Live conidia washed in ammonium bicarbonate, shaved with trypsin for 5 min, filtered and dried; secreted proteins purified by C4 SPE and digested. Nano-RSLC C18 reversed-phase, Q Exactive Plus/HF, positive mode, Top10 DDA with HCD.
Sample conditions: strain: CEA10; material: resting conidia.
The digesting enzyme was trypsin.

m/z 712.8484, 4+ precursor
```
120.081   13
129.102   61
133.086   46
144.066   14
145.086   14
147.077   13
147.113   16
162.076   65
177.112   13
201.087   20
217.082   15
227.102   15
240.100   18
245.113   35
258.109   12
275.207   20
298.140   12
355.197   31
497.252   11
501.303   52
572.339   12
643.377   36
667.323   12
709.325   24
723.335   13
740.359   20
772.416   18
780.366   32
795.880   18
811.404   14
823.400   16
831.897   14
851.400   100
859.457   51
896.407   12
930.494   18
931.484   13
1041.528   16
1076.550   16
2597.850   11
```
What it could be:
  [-17.0265]-QGSRPAEAAPKQEQEAEQASEAAPEKK - 99%
PTMs: cyclisation to pyroglutamate on the N-terminus
Chemical formula: C118H190N36O46
Monoisotopic mass: 2847.3635 Da
Error: +0.4 ppm
Share of listed intensity explained: 69%
Backbone bonds with an ion: 14 of 26
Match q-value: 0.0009
From protein: Uncharacterized protein (AFUA_1G13670, E9R0F1)
Residues: 214-240
Precursor neutral mass: 2847.364 Da
Interpreted peaks:
  129.102 y1-H2O
  147.113 y1
  201.087 AE internal
  217.082 SE internal
  227.102 PE internal
  240.100 QE-H2O internal
  258.109 QE internal
  275.207 y2
  298.140 PAE internal
  355.197 PEK internal
  501.303 y4
  572.339 y5
  643.377 y6
  667.323 b13++
  709.325 b7
  740.359 PKQEQE internal
  772.416 y7
  780.366 b8
  795.880 b15++
  823.400 a9
  851.400 b9
  859.457 y8
  930.494 y9
  1041.528 y10-NH3
  1076.550 b11